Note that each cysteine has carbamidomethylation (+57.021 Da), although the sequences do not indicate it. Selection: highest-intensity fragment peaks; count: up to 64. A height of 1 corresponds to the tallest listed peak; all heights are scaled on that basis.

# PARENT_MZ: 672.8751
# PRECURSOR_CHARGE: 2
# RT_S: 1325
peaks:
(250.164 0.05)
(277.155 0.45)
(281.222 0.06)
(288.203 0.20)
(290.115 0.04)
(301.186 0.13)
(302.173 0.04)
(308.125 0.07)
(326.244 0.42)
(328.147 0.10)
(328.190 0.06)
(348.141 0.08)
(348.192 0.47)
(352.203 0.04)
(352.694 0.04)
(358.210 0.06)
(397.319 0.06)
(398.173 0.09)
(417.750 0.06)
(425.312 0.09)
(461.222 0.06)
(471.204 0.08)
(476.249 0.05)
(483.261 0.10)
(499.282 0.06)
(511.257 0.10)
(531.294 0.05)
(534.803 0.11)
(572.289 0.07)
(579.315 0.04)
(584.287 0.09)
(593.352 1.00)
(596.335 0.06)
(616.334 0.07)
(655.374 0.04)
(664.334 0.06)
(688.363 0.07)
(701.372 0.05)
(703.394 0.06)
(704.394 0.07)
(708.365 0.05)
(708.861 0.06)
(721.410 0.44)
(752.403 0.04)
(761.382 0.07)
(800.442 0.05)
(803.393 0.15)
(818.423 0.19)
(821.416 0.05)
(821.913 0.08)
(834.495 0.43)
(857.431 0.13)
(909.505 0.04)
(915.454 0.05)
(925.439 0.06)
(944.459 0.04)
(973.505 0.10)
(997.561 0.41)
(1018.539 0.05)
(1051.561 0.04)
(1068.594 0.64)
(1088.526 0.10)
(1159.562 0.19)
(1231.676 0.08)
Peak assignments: {"y5": 593.352, "y9": 1068.594, "b3": 348.192, "b2": 277.155, "y6": 721.410, "y7": 834.495, "y8": 997.561, "y9^2": 534.803, "a4": 483.261, "b4": 511.257, "internal YAY": 398.173, "y10^2": 616.334, "y7^2": 417.750, "y8^2": 499.282, "internal AYLQ": 476.249, "y6-NH3^2": 352.694, "y9-NH3": 1051.561, "b6": 752.403}
Best match: LYAYLQPHLAR, probability 99%
Chemical formula: C64H97N17O15
Calculated mass: 1343.7350 Da
Backbone bonds with an ion: 6 of 10
Protein: Heat shock protein 70 family protein (MXAN_5323, Q1D1K0)
Protein's organism: Myxococcus xanthus
Stretches of unproven order: P7-R11

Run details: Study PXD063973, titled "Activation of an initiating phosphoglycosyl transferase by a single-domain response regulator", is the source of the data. Species: Myxococcus xanthus DK 1622. Proteolysis: trypsin. These are HCD spectra acquired on Orbitrap Exploris 480.